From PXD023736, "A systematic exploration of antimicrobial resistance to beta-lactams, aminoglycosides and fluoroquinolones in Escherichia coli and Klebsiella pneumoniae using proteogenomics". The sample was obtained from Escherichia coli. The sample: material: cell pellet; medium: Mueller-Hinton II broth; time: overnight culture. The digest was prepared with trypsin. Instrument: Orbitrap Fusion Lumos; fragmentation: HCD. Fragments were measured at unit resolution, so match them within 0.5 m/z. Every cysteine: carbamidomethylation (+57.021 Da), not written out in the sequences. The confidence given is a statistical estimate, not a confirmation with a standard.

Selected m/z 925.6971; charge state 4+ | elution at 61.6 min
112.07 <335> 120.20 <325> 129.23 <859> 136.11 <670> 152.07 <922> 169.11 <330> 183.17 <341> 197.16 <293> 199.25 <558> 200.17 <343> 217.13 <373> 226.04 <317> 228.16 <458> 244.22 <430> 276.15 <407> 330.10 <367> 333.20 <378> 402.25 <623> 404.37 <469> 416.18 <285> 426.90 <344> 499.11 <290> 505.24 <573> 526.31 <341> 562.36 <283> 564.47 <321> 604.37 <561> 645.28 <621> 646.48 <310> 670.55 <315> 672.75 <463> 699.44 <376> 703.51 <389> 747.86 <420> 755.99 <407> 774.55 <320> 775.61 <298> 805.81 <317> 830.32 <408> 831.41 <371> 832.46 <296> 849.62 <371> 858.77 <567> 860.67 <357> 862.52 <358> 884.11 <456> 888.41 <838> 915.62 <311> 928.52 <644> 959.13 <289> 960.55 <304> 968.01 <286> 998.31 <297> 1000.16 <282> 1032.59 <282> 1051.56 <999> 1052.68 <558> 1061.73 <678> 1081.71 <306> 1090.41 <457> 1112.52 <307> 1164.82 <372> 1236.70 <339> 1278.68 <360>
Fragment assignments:
120.20 → imm(F)
129.23 → y1-H2O
136.11 → imm(Y)
276.15 → b2
333.20 → y3
404.37 → y4
416.18 → b7++
505.24 → y5
604.37 → y6
699.44 → b6
703.51 → y7
774.55 → y8
830.32 → b7
888.41 → y9
959.13 → b18-H2O++
968.01 → b18++
1000.16 → b28+++
1051.56 → y10
1052.68 → y10 isotope
1164.82 → y11
1278.68 → y12
Suggested sequence: CDKPVVMVGAMRPSTSMSADGPFNLYNAVVTAADK
Estimated probability: 90%
Other contenders: -
Modifications: only the fixed ones
Chemical formula: C158H255N43O51S4
Error: +0.8 ppm
Share of listed intensity explained: 37%
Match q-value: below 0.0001
Protein match: L-asparaginase 2 (ansB, P00805)
Residues: 127-161
Organism: Escherichia coli
Measured neutral mass: 3698.759 Da
Residues whose order the peaks leave open: C1-D2, K3-V6, V8-S18, A19-F23, A33-K35